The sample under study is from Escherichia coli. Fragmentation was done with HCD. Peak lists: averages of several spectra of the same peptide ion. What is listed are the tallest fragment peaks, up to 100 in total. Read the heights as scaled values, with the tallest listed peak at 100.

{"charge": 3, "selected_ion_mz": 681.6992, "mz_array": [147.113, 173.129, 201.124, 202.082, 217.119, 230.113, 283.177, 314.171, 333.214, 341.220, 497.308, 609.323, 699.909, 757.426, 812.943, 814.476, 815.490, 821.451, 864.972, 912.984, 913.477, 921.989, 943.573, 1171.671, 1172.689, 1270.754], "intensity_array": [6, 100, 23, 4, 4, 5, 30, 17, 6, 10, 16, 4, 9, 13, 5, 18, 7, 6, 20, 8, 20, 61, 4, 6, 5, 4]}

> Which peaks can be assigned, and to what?
147.113 -> y1, 333.214 -> y3, 814.476 -> y7, 1270.754 -> y11, 699.909 -> y12(2+), 757.426 -> y13(2+), 821.451 -> y14(2+), 864.972 -> y15(2+), 921.989 -> y16(2+), 201.124 -> b2, 812.943 -> y14-NH3(2+), 912.984 -> y16-H2O(2+), 913.477 -> y16-NH3(2+), 173.129 -> a2, 202.082 -> int NS, 230.113 -> int TQ, 815.490 -> y7 M+1

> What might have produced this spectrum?
#1 TVNSQDQVTQKPLRDSVK (high)

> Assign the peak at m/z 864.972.
mz=864.972; ion=y15(2+); description=the last 15 residues (SQDQVTQKPLRDSVK), charge 2+

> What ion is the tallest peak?
You are looking at a2 at m/z 173.129, which corresponds to the first 2 residues (TV), charge 1+, minus CO.

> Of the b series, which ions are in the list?
b2.

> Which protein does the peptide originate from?
DNA-binding protein Fis (fis, P0A6R3), residues 15 to 32.